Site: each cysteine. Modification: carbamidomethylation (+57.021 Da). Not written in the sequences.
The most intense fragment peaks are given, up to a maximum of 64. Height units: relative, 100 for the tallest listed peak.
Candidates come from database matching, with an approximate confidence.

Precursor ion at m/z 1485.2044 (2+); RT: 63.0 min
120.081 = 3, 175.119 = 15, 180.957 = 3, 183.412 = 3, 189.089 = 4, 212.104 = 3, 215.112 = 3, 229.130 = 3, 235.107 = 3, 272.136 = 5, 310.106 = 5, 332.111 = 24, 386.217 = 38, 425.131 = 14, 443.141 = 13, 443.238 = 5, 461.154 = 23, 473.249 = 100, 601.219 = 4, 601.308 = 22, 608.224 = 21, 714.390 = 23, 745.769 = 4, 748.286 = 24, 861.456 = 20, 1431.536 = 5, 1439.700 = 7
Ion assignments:
175.119 y1
386.217 y3
473.249 y4
601.308 y5
714.390 y6
861.456 y7
1439.700 y12
461.154 b4
608.224 b5
272.136 y2-NH3
443.141 b4-H2O
748.286 b7-H2O
189.089 a2
212.104 int(PN)
235.107 int(FS)
332.111 int(SED)
120.081 F immonium
Shortlist:
#1 (ac)-SSEDFSAIDYLLFSSFQEFLQSPNR (90%)
Modifications: acetylation on the N-terminus; Theoretical neutral mass: 2968.3767 Da; Error: +5.9 ppm; Share of listed intensity explained: 88%; Protein: Proton-activated chloride channel (PACC1, Q9H813); Observed mass: 2968.394 Da; Residues the ladder does not order: S1-D4, S6-F13, S14-E18, P23-N24

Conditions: The biological source of the sample is Homo sapiens. The proteins underwent trypsin digestion. Dissociation method: HCD.